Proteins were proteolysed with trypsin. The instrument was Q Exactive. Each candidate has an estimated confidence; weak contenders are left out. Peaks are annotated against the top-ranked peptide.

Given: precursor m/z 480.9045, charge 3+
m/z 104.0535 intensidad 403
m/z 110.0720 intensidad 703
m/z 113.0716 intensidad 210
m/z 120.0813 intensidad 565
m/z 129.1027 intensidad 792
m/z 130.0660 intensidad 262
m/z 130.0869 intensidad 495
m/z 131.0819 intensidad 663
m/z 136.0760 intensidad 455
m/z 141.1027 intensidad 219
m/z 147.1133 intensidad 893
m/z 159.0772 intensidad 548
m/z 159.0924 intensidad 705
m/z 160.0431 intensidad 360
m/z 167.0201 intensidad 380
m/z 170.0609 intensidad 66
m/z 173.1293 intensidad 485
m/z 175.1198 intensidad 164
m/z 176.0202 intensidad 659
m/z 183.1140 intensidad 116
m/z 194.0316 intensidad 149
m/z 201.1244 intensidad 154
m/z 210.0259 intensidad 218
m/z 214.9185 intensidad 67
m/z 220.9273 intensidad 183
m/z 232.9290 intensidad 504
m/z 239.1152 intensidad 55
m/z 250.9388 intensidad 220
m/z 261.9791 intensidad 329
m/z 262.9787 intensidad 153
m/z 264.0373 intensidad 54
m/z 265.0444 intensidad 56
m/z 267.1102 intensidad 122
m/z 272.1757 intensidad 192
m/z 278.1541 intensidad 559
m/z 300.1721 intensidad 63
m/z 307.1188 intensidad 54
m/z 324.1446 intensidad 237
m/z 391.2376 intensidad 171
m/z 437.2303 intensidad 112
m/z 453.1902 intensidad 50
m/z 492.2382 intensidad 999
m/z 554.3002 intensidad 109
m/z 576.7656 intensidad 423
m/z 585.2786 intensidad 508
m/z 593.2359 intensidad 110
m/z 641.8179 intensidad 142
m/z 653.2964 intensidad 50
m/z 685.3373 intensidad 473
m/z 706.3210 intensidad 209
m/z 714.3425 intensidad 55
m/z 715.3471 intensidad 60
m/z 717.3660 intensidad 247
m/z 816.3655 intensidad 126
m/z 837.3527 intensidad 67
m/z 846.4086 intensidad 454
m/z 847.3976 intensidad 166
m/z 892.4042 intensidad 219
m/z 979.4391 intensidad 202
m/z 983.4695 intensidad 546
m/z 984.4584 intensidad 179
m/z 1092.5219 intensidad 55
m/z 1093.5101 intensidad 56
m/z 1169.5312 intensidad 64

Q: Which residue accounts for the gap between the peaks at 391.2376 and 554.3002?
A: With a residue mass of 163.0633, tyrosine (Y) matches the gap of 163.0626.

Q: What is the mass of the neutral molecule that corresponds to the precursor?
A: Take the m/z, subtract 1.00728, multiply what remains by 3, and you get 1439.692 Da.

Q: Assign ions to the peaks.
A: 147.1133 = y1, 278.1541 = y2, 391.2376 = y3, 554.3002 = y4, 717.3660 = y5, 846.4086 = y6, 983.4695 = y7, 492.2382 = y7++, 585.2786 = y8++, 641.8179 = y9++, 685.3373 = y10++, 159.0772 = b2, 129.1027 = y1-H2O, 130.0869 = y1-NH3, 576.7656 = y8-NH3++, 131.0819 = a2, 173.1293 = internal SL-CO, 183.1140 = internal SL-H2O, 201.1244 = internal SL, 239.1152 = internal HE-CO, 267.1102 = internal HE, 272.1757 = internal LW-CO, 300.1721 = internal LW, 324.1446 = internal WH, 437.2303 = internal LWH, 453.1902 = internal WHE, 593.2359 = internal HEYY, 104.0535 = imm. M, 110.0720 = imm. H, 136.0760 = imm. Y, 159.0924 = imm. W

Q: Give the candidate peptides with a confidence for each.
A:
* ASLWHEYYLMK: 0.99

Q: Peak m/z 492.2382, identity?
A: m/z 492.2382 is labelled y7++, which refers to the last 7 residues (HEYYLMK), charge 2+.

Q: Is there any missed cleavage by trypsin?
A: No, none.

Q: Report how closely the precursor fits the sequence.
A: +0.6 ppm, based on a calculated m/z of 480.9042.

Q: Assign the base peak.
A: At m/z 492.2382: y7++, corresponding to the last 7 residues (HEYYLMK), charge 2+.